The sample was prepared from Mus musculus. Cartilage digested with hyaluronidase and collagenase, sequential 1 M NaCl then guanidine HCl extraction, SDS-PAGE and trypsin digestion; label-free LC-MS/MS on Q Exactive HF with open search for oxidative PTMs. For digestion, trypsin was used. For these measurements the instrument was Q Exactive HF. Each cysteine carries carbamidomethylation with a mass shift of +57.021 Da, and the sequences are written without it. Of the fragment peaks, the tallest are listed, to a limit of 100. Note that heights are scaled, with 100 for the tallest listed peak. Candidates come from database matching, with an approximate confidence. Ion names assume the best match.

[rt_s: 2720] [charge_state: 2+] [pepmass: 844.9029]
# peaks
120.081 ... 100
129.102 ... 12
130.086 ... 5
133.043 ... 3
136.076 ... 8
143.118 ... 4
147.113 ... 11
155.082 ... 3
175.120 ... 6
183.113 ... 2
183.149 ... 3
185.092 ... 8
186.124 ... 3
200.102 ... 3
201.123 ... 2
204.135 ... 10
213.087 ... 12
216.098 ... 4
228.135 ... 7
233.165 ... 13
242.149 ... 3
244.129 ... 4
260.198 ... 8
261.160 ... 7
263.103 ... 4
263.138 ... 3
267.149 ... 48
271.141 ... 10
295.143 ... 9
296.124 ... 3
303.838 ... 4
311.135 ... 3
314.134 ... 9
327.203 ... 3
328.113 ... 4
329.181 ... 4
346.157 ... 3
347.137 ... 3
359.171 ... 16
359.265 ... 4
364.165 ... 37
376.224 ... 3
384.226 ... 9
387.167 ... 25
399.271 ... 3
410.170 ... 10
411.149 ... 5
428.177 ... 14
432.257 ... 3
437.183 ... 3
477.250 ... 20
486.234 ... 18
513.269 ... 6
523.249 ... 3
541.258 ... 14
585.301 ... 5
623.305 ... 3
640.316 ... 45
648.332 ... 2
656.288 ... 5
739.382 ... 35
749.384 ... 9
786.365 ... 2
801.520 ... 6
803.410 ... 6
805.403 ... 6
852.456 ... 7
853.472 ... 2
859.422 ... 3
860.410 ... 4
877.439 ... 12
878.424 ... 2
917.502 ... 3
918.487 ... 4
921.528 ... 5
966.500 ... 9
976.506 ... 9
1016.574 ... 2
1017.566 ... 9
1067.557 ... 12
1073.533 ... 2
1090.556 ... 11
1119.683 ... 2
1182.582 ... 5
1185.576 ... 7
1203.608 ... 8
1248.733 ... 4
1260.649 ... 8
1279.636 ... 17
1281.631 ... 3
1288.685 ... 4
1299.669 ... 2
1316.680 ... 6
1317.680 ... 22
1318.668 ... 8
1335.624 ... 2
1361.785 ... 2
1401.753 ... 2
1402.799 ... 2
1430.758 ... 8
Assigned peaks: y1 (147.11); y2 (204.14); y3 (364.17); y4 (477.25); y5 (640.32); y6 (739.38); y8 (966.50); y9 (1067.56); y10 (1182.58); y11 (1279.64); b2 (295.14); b3 (410.17); y1-18 (129.10); y1-17 (130.09); y2-18 (186.12); y3-18 (346.16); y3-17 (347.14); a2 (267.15); internal-DP-28 (185.09); internal-DP (213.09); internal-TN (216.10); internal-NI (228.14); internal-FD (263.10); internal-VY (263.14); internal-PDT-18 (296.12); internal-PDT (314.13); internal-NIV (327.20); internal-DPD (328.11); internal-TNI (329.18); internal-IVY (376.22); internal-PDTN (428.18); internal-YLC (437.18); internal-PDTNI (541.26); imm(F) (120.08); imm(C(cam)) (133.04); imm(Y) (136.08)
Candidate: FFDPDTNIVYLCGK
Posterior probability: 99%
Also possible: none found
Chemical formula: C78H113N17O23S; Theoretical neutral mass: 1687.7916 Da; Share of listed intensity explained: 57%; Protein match: Coronin-1A (Coro1a, O89053); Observed mass: 1687.791 Da; Peptide ends: one end was not made by the enzyme